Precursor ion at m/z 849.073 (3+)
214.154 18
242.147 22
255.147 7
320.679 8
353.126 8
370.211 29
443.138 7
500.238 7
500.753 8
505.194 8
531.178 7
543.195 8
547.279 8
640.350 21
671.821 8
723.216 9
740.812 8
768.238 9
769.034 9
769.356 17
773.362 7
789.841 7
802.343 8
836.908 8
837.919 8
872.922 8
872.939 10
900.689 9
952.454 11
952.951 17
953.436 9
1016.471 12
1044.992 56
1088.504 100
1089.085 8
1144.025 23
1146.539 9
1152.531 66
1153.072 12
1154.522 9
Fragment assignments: [(1088.504, "y20++"), (1152.531, "y21++"), (1044.992, "y19++"), (370.211, "b3"), (1144.025, "y21-NH3++"), (242.147, "b2"), (640.350, "y5"), (214.154, "a2"), (952.951, "y17++ M+1"), (1016.471, "y18++"), (952.454, "y17++"), (1146.539, "y9"), (671.821, "y11-H2O++"), (802.343, "b7"), (836.908, "y15++"), (320.679, "y5++"), (500.238, "y8++")]
Ranking:
1. [Carbamidomethyl]-ALQSGQC[Carbamidomethyl]AGAALDVFTEEPPRDR - 0.35
2. other - 0.65

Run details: Organism: Homo sapiens. Sample conditions: strain: FreeStyle 293-F; material: cells; treatment: glucagon (1-29); dose: 1 µM; time: 10 min. Proteolysis was carried out with trypsin.